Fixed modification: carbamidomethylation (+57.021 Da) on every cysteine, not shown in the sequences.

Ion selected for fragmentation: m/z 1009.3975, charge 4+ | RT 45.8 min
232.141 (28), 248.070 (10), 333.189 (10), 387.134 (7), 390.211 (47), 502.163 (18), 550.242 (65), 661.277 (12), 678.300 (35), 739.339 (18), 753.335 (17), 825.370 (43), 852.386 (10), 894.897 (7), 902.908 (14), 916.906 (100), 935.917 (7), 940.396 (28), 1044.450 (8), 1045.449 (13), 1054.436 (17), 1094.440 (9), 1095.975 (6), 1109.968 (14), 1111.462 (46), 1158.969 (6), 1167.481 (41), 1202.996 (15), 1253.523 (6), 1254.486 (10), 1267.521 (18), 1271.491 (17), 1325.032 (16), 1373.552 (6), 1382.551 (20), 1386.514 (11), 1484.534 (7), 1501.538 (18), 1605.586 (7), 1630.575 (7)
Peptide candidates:
  SCTDAVGDRRQCVPTEPCEDAEDDCGNDFQCGTGR (prob. 0.99)
Elemental formula: C154H240N52O66S5 | Theoretical neutral mass: 4033.5626 Da | Intensity explained: 89% | Cleavages seen: 20 of 34 | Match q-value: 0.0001 | Protein match: Complement component C9 (C9, F7GRY2)
Peak assignments:
232.141 28 y2
248.070 10 b2
333.189 10 y3
387.134 7 EPC internal
390.211 47 y4
502.163 18 PCED internal
550.242 65 y5
661.277 12 y6-NH3
678.300 35 y6
739.339 18 none
753.335 17 b13 2+
825.370 43 y7
852.386 10 b15 2+
894.897 7 none
902.908 14 none
916.906 100 b16 2+
935.917 7 none
940.396 28 y8
1044.450 8 none
1045.449 13 b18 2+
1054.436 17 y9
1094.440 9 y10-NH3
1095.975 6 none
1109.968 14 b19 2+
1111.462 46 y10
1158.969 6 b20-NH3 2+
1167.481 41 b20 2+
1202.996 15 b21 2+
1253.523 6 none
1254.486 10 none
1267.521 18 b22 2+
1271.491 17 y11
1325.032 16 b23 2+
1373.552 6 b24-H2O 2+
1382.551 20 b24 2+
1386.514 11 y12
1484.534 7 none
1501.538 18 y13
1605.586 7 none
1630.575 7 y14

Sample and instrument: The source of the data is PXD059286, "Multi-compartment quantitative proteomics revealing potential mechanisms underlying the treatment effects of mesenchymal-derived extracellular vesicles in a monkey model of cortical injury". This one is from Macaca mulatta. Experimental condition: material: depleted plasma; health: cortical injury of primary motor cortex; time: 14 days after injury (before second infusion). Digestion enzyme: trypsin. Precursors were fragmented using HCD; instrument: Orbitrap Fusion Lumos.